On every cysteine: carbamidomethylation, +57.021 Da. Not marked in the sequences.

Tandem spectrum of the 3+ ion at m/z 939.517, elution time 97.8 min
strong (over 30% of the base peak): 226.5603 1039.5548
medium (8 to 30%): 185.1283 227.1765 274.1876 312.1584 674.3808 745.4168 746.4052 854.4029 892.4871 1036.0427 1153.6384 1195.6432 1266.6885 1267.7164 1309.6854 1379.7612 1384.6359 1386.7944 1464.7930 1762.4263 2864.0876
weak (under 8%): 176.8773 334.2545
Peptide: LAVANENDKVVLIQNGVFFAALTDVR
Confidence: probable, 90%
Also possible: -
Mods: none
Monoisotopic mass: 2815.5232 Da
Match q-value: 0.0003
Species: Fervidobacterium pennivorans
Peak labels: 274.1876 (y2) | 674.3808 (y6) | 745.4168 (y7) | 892.4871 (y8) | 1039.5548 (y9) | 1195.6432 (y11) | 1309.6854 (y12) | 185.1283 (b2) | 227.1765 (internal-LI)

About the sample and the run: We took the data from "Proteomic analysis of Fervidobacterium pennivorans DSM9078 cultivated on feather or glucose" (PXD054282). The origin of the sample is Fervidobacterium pennivorans DSM 9078. Recorded for this sample: strain: DSM 9078; genome: CP003260. Enzymatic digestion was performed using trypsin. Acquired on Orbitrap Exploris 480.